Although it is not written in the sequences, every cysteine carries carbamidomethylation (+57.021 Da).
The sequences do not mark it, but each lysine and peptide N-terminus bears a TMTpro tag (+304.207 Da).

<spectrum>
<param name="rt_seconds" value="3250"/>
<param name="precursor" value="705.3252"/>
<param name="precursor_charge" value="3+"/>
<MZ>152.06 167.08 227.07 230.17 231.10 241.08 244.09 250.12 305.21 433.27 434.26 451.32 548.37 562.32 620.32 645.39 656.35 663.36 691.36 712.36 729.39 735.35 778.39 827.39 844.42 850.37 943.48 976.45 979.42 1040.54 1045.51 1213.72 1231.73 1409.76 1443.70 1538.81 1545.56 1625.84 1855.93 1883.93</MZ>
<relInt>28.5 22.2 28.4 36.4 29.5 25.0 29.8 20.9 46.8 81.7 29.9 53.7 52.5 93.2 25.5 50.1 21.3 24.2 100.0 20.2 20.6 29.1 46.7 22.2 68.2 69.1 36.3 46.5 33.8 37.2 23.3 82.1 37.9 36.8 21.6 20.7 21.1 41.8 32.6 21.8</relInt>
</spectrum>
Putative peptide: QEESES(ph)PVDRPLTEN (confidence 0.98)
PTMs: phosphorylation on S6; Chemical formula: C78[13C]7H138N21[15N]2O37P; Calculated monoisotopic mass: 2112.9537 Da; Precursor error: +0.0 ppm; Bond coverage: 8 of 14; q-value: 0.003; Protein match: SRSF protein kinase 1 (Srpk1, O70551); Peptide ends: one end was not made by the enzyme; Order not shown by the fragments: E5-S6, R10-N15
Assigned peaks:
231.10	int. TE
244.09	y2-H2O
305.21	intact tag
433.27	b1
562.32	b2
663.36	a3
691.36	b3
712.36	y6-NH3
729.39	y6
778.39	b4
827.39	y7-NH3
844.42	y7
943.48	y8
976.45	b6-H3PO4
1040.54	y9
1443.70	b10-H3PO4
1883.93	b14-H3PO4

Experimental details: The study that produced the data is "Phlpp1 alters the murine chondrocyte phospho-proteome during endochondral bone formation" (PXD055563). Sample species: Mus musculus. Sample conditions: material: chondrocytes; extract: phosphopeptide enriched (Fe-NTA); fraction: 08. Proteolysis: trypsin. The instrument used was Orbitrap Fusion Lumos.